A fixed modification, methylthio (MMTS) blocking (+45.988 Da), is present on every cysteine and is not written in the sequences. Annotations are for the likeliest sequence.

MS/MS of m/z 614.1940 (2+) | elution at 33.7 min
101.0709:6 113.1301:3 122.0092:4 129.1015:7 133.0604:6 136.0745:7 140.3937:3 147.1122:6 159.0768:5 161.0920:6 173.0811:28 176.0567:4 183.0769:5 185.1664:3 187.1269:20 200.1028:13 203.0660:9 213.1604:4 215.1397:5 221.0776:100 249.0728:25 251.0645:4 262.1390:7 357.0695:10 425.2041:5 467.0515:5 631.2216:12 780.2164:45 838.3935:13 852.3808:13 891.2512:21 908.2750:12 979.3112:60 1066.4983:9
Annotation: {"y1": 147.1122, "y2": 262.1390, "y3": 425.2041, "y5": 631.2216, "y6": 780.2164, "y7": 908.2750, "y8": 979.3112, "b2": 249.0728, "y1-H2O": 129.1015, "y7-NH3": 891.2512, "a1": 122.0092, "a2": 221.0776, "internal AQ": 200.1028, "immonium Q": 101.0709, "immonium Y": 136.0745}
Sequence: CVAQCGCYDK
Probability: 99%
Modified residues: only the fixed ones
Chemical formula: C46H74N12O15S6
Calculated monoisotopic mass: 1226.3721 Da
Share of listed intensity explained: 68%
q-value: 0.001
Protein: Mucin-5B (MUC5B, Q9HC84)
Location: 1214-1223

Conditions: Sample source (organism): Homo sapiens. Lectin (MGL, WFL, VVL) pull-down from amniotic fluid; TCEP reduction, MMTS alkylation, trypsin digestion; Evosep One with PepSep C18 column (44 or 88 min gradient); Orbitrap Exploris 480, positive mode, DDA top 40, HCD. Sample conditions: material: amniotic fluid. Digestion of the proteins employed trypsin. Note that the instrument was Orbitrap Exploris 480.